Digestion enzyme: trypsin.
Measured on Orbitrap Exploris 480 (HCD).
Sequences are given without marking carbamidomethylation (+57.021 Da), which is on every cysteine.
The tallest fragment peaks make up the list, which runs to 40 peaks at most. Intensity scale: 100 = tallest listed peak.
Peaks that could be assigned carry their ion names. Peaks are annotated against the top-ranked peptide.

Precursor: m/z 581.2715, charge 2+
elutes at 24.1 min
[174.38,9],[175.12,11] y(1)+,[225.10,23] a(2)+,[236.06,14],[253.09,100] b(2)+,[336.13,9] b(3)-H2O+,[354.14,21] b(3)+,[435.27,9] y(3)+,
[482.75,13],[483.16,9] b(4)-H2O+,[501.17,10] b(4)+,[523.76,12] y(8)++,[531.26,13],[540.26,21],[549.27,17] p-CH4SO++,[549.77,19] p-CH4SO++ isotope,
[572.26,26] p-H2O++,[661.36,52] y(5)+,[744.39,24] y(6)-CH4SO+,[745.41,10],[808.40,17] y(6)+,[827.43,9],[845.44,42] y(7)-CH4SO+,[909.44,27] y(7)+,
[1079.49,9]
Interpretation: DHTM(ox)PEFLR (99%)
Modifications: oxidation on M4
Share of listed intensity explained: 81%
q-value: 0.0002
Neutral mass: 1160.528 Da